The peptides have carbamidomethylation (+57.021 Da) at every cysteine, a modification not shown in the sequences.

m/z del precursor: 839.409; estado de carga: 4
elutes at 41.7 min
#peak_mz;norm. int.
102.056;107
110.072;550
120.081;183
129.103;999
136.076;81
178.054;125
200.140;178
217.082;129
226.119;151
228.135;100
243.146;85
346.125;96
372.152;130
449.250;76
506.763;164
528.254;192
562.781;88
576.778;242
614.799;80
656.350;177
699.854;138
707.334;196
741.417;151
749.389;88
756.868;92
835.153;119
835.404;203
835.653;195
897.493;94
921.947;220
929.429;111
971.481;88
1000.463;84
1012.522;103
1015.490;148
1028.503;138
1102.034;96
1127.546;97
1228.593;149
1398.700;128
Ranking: {"KNIEQCLEHFNVSEEVGLTDDQIKRHSE": "near certain, 99%"}
PTMs: only the fixed ones
Peak annotations: 110.072 is immonium H | 576.778 is b9 2+ | 921.947 is y16 2+ | 835.404 is precursor-NH3 4+ M+1 | 707.334 is b11 2+ | 835.653 is precursor-NH3 4+ M+2 | 528.254 is y4 | 120.081 is immonium F | 200.140 is internal NI-CO | 656.350 is y5 | 506.763 is y8 2+ | 226.119 is b2-NH3 | 1228.593 is y10 | 1015.490 is b8 | 699.854 is y12 2+ | 1028.503 is y18 2+ | 372.152 is y3 | 217.082 is y2-H2O | 1398.700 is y12 | 835.153 is precursor-NH3 4+ | 929.429 is b15 2+ | 102.056 is immonium E | 1012.522 is y8 | 228.135 is internal NI | 1127.546 is y9 | 346.125 is internal SEE | 1102.034 is y19 2+ | 897.493 is y7 | 756.868 is b12 2+ | 749.389 is y13 2+ | 971.481 is y17 2+ | 243.146 is b2 | 1000.463 is y25 3+ | 614.799 is y10 2+ | 449.250 is y7 2+

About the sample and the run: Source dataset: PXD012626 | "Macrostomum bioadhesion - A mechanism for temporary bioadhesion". Source organism: Macrostomum lignano. The sample: strain: DV1; material: tail tissue; extract: deglycosylated. Protease for the digest: Lys-N. Data were collected with HCD fragmentation on Q Exactive.